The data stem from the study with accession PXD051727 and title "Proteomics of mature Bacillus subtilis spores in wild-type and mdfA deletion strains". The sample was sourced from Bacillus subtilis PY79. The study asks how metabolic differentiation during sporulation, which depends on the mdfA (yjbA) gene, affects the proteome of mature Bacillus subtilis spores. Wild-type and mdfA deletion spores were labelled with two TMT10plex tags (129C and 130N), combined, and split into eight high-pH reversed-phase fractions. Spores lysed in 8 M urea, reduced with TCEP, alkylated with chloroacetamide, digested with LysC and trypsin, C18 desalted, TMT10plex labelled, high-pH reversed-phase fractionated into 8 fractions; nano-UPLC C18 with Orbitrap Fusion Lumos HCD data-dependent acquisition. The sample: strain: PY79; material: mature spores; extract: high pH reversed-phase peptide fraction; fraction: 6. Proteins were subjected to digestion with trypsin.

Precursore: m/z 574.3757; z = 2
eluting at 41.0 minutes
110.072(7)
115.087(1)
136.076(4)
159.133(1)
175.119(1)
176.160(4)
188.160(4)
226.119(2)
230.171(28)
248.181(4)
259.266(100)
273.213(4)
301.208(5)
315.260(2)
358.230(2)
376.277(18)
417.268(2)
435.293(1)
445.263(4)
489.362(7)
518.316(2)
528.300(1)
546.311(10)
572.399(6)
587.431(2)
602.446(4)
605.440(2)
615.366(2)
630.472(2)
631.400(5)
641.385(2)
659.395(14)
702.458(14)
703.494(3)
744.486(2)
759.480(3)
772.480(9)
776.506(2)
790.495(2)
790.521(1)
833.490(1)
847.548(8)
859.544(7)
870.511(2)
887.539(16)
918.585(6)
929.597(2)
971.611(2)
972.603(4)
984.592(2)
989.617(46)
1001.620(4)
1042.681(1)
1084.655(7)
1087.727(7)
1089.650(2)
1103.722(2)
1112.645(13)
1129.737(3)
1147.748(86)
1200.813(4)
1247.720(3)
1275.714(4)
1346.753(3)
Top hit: [TMT6plex]-AGSTLIK[TMT6plex]
How sure: 99%
PTMs: a TMT 6/10/11-plex tag on the N-terminus and a TMT 6/10/11-plex tag on K7 | Chemical formula: C46[13C]8H96N10[15N]2O14 | Calculated mass: 1146.7378 Da | Precursor mass error: -0.8 ppm | Intensity explained: 41% | Protein match: Uncharacterized N-acetyltransferase YitI (yitI, O06744) | Residues: 86-92 | Organism: Bacillus subtilis | Order not fixed by the main ion series: none
Matched peaks: parent 1147.748, cleaved tag 230.171, y1 376.277, b5 659.395, b4 546.311, b6 772.480, y6 847.548, y2 489.362, a5 631.400, b1 301.208, a1 273.213, b3 445.263, y3 602.446, y4 703.494, a4 518.316, a6 744.486, b2 358.230, b5-H2O 641.385, a3 417.268, y5 790.521, b4-H2O 528.300